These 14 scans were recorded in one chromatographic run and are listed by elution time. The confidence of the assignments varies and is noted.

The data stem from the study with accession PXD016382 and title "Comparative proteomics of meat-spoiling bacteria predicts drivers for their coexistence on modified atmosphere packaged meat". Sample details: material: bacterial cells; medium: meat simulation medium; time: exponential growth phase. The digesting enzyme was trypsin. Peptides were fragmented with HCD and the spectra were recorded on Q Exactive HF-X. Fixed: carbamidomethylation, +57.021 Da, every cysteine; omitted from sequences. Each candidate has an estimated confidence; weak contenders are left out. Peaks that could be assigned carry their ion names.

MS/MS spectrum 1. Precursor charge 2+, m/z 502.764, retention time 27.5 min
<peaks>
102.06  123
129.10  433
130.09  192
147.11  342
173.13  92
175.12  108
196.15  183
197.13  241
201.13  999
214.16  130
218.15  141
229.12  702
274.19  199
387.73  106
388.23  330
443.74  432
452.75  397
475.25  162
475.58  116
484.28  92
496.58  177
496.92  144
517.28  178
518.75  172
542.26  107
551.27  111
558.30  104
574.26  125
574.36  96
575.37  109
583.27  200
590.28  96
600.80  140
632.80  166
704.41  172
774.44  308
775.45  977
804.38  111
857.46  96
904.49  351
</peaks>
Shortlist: no confident match
Neutral mass: 1003.513 Da

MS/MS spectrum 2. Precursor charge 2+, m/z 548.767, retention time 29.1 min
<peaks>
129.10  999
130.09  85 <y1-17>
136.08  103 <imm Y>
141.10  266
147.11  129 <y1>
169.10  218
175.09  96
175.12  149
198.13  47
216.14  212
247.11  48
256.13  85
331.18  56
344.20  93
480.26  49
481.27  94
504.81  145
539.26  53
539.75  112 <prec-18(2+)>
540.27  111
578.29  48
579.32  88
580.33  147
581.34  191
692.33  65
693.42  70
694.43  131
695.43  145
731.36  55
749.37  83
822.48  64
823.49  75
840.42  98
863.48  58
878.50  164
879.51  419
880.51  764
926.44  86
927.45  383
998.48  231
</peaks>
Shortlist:
#1 QYVNQAMDK	40%
#2 none of these	60%
Neutral mass: 1095.519 Da

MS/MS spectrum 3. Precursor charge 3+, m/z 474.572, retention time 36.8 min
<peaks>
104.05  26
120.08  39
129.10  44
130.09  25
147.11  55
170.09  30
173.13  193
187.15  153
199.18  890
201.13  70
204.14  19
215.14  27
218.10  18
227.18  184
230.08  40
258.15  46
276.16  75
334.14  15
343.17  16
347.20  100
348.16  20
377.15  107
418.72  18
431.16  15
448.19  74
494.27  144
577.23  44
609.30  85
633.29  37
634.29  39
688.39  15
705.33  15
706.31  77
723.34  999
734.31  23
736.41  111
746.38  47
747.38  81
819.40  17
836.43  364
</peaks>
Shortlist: unidentified
Neutral mass: 1420.694 Da

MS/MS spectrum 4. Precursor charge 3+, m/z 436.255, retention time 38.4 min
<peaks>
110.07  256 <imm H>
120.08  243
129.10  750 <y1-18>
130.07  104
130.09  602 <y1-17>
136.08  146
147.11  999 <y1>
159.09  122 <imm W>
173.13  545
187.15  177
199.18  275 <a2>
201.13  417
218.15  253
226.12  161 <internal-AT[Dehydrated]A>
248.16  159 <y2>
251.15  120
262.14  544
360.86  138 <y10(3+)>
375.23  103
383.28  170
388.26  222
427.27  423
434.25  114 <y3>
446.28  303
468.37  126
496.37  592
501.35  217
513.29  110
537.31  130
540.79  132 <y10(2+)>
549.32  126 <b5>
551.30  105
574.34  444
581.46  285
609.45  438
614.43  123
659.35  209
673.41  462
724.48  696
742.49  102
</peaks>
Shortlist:
#1 LLHGQVAT[Dehydrated]AWTK	85%
#2 none of these	15%
Monoisotopic mass: 1305.7194 Da
Neutral mass: 1305.743 Da

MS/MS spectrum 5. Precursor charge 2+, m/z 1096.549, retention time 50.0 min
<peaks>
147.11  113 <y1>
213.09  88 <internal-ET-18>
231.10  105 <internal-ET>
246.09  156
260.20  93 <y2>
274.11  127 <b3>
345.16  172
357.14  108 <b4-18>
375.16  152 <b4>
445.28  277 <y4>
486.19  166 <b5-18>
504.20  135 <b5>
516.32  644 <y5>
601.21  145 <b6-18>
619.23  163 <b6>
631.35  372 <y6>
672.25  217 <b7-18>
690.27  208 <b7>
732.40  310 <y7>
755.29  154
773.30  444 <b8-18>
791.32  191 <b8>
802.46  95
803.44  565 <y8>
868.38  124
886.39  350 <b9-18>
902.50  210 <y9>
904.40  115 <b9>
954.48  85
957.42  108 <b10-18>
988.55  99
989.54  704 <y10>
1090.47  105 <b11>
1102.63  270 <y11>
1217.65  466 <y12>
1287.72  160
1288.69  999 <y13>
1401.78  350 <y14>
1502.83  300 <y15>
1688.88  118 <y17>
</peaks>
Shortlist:
#1 SGETEDATIADISVATN[Deamidated]AGQIK	99%
Monoisotopic mass: 2191.0492 Da
Neutral mass: 2191.083 Da

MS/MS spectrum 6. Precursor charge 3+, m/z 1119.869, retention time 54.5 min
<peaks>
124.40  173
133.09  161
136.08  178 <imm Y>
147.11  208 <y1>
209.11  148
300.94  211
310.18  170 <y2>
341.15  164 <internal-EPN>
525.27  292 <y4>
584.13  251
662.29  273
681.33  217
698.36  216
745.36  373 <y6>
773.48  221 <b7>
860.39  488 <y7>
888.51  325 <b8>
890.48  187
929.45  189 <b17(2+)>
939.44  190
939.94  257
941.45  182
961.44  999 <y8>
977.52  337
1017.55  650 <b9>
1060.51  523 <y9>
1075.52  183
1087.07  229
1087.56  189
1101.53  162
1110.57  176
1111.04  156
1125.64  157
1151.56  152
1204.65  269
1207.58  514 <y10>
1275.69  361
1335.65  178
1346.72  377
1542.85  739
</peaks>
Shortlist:
#1 FRVSLGLDEPNEQDAADYQFVTN[Deamidated]GYSQYK as its M+2 isotope	90%
Monoisotopic mass: 3354.5317 Da
Neutral mass: 3356.585 Da (M+2 peak)

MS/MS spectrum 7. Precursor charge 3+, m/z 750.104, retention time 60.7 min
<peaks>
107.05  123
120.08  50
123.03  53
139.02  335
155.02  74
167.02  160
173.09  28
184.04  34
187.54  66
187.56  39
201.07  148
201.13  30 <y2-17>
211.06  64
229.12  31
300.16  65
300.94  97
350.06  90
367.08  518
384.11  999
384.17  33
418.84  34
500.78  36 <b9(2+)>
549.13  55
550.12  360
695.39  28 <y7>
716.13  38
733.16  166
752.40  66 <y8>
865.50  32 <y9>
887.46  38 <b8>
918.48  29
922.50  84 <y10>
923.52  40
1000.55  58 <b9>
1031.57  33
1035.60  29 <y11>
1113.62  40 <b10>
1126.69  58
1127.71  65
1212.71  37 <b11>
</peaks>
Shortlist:
#1 KIQSDSEVLIVIGIGGSYLGAK as its M+1 isotope	90%
Monoisotopic mass: 2246.2522 Da
Neutral mass: 2247.290 Da (M+1 peak)

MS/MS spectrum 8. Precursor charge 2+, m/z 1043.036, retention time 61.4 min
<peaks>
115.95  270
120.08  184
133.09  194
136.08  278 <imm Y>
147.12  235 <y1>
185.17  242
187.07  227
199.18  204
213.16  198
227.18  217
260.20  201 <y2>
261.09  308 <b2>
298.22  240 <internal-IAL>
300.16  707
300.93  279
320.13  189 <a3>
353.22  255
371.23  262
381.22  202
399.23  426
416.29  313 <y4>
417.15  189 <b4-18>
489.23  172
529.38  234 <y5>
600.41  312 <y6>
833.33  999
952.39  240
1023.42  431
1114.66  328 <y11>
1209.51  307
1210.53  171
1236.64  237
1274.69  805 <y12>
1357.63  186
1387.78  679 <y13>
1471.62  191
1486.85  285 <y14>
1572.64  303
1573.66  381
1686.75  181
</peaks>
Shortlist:
#1 MESSYVICATDNIALGVLK as its M+1 isotope	99%
Monoisotopic mass: 2083.0330 Da
Neutral mass: 2084.057 Da (M+1 peak)

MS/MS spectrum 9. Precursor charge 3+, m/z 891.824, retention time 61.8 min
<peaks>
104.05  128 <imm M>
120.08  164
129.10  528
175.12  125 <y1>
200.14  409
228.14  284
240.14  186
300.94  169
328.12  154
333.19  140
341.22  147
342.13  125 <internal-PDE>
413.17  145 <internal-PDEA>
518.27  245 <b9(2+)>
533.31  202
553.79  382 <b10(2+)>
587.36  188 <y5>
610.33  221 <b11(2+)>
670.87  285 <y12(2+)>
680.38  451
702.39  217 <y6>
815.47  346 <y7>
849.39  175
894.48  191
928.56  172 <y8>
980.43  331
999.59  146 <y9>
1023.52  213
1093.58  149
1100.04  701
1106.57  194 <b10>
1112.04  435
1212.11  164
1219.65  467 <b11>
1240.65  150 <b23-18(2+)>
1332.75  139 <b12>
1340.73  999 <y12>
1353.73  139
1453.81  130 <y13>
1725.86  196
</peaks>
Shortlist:
#1 AM[Oxidation]KYPIVTDAILPDEAILDAELVR as its M+1 isotope	90%
Monoisotopic mass: 2671.4143 Da
Neutral mass: 2672.450 Da (M+1 peak)

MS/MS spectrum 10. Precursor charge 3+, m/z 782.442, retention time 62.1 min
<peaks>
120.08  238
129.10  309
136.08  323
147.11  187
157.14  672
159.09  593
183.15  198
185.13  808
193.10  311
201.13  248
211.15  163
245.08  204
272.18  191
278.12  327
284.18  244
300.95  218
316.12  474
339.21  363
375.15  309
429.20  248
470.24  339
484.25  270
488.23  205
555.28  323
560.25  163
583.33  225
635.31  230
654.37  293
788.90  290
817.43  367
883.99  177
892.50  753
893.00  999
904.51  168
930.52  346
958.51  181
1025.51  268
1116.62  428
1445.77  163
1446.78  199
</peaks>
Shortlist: none found
Neutral mass: 2344.304 Da

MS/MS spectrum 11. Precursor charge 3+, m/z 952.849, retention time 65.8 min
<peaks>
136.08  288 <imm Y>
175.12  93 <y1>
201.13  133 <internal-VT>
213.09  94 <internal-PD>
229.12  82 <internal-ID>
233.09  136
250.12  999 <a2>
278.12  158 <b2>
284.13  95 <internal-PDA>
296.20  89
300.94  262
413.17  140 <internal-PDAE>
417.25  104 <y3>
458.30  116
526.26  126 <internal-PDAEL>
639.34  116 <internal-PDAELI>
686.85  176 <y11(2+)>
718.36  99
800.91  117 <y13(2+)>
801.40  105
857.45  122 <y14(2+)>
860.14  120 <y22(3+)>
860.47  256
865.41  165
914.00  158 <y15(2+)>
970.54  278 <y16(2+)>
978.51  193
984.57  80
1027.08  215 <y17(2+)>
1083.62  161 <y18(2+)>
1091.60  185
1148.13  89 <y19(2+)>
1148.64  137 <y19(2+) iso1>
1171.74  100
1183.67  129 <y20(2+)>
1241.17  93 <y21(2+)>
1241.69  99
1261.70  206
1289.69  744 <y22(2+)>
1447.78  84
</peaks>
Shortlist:
#1 NYPDAELIILLIDERPEEVTDIER as its M+1 isotope	90%
Monoisotopic mass: 2854.4600 Da
Neutral mass: 2855.525 Da (M+1 peak)

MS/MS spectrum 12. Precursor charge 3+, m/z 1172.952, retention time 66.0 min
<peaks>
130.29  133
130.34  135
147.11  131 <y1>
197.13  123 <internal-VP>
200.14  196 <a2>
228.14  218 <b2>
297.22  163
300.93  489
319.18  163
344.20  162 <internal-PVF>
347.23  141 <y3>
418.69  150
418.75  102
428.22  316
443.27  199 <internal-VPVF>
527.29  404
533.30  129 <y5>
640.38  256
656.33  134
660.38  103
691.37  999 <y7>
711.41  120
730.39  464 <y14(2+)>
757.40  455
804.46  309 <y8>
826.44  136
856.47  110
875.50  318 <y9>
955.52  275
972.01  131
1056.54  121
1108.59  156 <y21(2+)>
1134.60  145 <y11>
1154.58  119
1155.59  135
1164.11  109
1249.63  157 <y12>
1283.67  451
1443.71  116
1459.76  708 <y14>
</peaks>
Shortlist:
#1 NLSEVIADETQVPVFVANEPLDCVAIGTGESLK as its M+2 isotope	85%
#2 none of these	15%
Monoisotopic mass: 3513.7549 Da
Neutral mass: 3515.834 Da (M+2 peak)

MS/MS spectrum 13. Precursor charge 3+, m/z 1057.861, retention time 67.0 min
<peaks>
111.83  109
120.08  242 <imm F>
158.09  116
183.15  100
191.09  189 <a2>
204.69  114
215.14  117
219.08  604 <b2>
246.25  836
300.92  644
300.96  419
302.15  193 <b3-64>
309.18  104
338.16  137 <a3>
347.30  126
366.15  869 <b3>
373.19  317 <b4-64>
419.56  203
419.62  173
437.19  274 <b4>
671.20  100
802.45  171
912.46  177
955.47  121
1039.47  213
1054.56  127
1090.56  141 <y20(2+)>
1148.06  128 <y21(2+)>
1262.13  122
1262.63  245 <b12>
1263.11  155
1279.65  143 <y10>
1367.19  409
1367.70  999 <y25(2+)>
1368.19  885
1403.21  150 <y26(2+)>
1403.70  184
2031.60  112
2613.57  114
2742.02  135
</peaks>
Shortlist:
#1 M[Oxidation]AFAPITQDAVTMGAN[Deamidated]AALNFLTEEDRQK as its M+1 isotope	80%
#2 none of these	20%
Neutral mass: 3170.561 Da (M+1 peak)

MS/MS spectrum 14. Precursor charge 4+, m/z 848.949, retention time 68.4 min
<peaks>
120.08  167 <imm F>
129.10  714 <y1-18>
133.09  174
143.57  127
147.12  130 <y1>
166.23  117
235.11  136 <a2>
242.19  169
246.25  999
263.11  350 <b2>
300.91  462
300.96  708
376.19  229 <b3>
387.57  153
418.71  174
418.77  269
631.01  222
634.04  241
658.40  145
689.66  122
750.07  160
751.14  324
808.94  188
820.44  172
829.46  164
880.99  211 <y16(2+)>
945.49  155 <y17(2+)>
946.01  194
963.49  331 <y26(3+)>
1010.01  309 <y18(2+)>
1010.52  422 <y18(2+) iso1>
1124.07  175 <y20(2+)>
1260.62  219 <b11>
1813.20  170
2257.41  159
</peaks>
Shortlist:
#1 DFIKPGITSWDIEEFVDKFITDHGAIAAQK as its M+1 isotope	90%
Monoisotopic mass: 3390.7136 Da
Neutral mass: 3391.767 Da (M+1 peak)